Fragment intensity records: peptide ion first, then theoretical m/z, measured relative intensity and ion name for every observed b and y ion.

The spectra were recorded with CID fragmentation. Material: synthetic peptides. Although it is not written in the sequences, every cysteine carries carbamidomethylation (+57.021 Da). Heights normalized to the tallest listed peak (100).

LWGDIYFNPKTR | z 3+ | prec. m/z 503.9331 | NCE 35
175.12	2	y(1)
251.16	1	y(4)++
276.17	5	y(2)
300.17	18	b(2)
308.18	75	y(5)++
357.19	2	b(3)
381.72	36	y(6)++
404.26	2	y(3)
463.25	5	y(7)++
472.22	9	b(4)
519.79	9	y(8)++
577.30	1	y(9)++
585.30	11	b(5)
605.81	52	y(10)++
615.36	100	y(5)
617.82	9	b(10)++
668.34	2	b(11)++
698.85	16	y(11)++
748.37	53	b(6)
762.43	16	y(6)
895.43	11	b(7)
925.49	2	y(7)

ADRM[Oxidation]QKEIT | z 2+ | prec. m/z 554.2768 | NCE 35
233.15	3	y(2)
343.17	1	b(3)
362.19	1	y(3)
373.68	8	b(6)++
438.21	31	b(7)++
461.24	27	y(7)++
490.29	4	y(4)
494.75	100	b(8)++
518.76	2	y(8)++
618.35	8	y(5)
746.36	11	b(6)
875.40	6	b(7)

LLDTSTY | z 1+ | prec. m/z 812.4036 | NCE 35
283.13	5	y(2)
342.20	9	b(3)
370.16	4	y(3)
443.25	50	b(4)
471.21	6	y(4)
530.28	47	b(5)
586.24	18	y(5)
631.33	100	b(6)
699.32	3	y(6)

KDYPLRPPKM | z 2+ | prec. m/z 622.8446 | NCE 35
244.13	16	b(2)
278.15	3	y(2)
314.68	1	y(5)++
371.23	2	y(6)++
375.21	2	y(3)
387.22	1	b(6)++
407.19	37	b(3)
419.75	15	y(7)++
435.75	4	b(7)++
472.26	44	y(4)
484.27	4	b(8)++
501.28	51	y(8)++
504.25	64	b(4)
548.32	99	b(9)++
558.80	28	y(9)++
617.33	5	b(5)
628.36	6	y(5)
741.44	16	y(6)
773.43	38	b(6)
838.50	100	y(7)
870.48	11	b(7)
967.54	13	b(8)
1001.56	64	y(8)
1095.63	1	b(9)
1116.59	42	y(9)

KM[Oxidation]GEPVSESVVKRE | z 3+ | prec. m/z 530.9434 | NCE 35
216.63	2	y(3)++
266.17	2	y(4)++
276.14	1	b(2)
280.13	1	b(5)++
304.16	10	y(2)
315.70	11	y(5)++
359.22	30	y(6)++
373.18	4	b(7)++
423.74	5	y(7)++
432.26	16	y(3)
437.70	2	b(8)++
462.20	9	b(4)
467.25	19	y(8)++
516.79	8	y(9)++
559.25	4	b(5)
565.31	24	y(10)++
629.84	4	y(11)++
630.39	11	y(5)
658.32	45	b(6)
717.43	14	y(6)
722.38	66	b(13)++
731.86	100	y(13)++
745.35	4	b(7)
846.47	5	y(7)
874.40	8	b(8)
933.50	8	y(8)
961.43	2	b(9)
1060.50	1	b(10)
1129.62	2	y(10)